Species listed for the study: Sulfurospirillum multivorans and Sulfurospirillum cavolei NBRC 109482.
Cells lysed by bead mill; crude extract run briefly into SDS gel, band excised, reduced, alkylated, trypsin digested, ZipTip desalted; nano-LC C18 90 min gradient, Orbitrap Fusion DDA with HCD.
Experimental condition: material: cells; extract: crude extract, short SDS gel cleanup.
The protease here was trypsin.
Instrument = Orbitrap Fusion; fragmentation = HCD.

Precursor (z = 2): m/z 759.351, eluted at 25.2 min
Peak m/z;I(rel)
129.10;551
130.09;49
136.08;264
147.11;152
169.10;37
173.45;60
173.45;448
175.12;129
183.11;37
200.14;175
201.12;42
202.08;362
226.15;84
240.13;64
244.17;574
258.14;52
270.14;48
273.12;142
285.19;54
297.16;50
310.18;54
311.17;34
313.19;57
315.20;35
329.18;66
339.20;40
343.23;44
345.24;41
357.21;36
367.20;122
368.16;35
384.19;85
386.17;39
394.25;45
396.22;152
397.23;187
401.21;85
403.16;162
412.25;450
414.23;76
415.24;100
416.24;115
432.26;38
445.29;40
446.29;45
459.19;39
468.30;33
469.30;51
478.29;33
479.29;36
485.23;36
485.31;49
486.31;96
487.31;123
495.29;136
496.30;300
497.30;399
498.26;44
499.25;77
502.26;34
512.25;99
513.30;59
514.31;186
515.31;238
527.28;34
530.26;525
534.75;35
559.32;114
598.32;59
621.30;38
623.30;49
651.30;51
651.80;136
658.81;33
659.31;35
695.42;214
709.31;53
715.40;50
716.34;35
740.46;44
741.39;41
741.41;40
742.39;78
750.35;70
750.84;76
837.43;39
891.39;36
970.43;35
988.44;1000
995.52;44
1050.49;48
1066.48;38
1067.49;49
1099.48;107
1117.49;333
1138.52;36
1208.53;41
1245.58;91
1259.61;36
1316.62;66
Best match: SNAKEPMTEYGYK
Conf.: secure
Alternative assignments: none
Formula: C66H100N16O23S
Explained intensity: 41%
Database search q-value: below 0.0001
Order not shown by the fragments: S1-N2, M7-T8
Peak assignments: [(147.11, "y1"), (310.18, "y2"), (367.20, "y3"), (659.31, "y5"), (891.39, "y7"), (1117.49, "y9"), (1245.58, "y10"), (623.30, "y10^2"), (1316.62, "y11"), (658.81, "y11^2"), (202.08, "b2"), (273.12, "b3"), (401.21, "b4"), (530.26, "b5"), (988.44, "b9"), (1208.53, "b11"), (129.10, "y1-H2O"), (130.09, "y1-NH3"), (1099.48, "y9-H2O"), (384.19, "b4-NH3"), (512.25, "b5-H2O"), (970.43, "b9-H2O"), (502.26, "a5"), (750.35, "parent-H2O^2"), (750.84, "parent-NH3^2"), (311.17, "int AKE-H2O"), (329.18, "int AKE"), (459.19, "int EPMT"), (136.08, "Y immonium")]